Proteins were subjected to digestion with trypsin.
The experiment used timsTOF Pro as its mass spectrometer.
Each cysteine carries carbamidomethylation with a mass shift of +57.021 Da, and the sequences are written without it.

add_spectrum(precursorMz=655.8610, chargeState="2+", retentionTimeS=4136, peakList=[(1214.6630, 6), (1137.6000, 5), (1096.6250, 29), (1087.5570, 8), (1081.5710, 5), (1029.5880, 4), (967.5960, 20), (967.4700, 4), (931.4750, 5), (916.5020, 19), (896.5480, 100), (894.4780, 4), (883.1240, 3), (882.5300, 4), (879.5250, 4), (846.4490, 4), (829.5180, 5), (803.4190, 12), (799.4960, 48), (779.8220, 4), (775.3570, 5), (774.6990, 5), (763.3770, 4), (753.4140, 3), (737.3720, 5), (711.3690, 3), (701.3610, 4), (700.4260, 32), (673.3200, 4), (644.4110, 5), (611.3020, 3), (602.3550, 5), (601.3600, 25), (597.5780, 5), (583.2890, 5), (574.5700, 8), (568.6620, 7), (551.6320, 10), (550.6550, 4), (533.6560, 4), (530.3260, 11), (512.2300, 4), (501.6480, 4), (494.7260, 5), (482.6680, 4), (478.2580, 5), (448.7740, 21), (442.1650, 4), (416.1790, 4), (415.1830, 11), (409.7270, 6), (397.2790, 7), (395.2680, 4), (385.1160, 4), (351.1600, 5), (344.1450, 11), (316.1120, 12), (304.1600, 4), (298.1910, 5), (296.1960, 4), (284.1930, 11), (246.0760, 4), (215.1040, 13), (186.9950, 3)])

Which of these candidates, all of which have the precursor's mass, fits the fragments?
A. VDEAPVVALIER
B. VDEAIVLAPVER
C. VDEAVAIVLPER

Answer A: VDEAPVVALIER.

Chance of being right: 99%
Assignments:
* 304.16 = y2
* 530.33 = y4
* 601.36 = y5
* 700.43 = y6
* 799.50 = y7
* 896.55 = y8
* 448.77 = y8²⁺
* 967.60 = y9
* 1096.63 = y10
* 215.10 = b2
* 344.15 = b3
* 415.18 = b4
* 512.23 = b5
* 611.30 = b6
* 894.48 = b9
* 879.53 = y8-NH3
* 763.38 = b8-H2O
* 284.19 = internal VAL
* 296.20 = internal PVV
* 316.11 = internal DEA
* 397.28 = internal VALI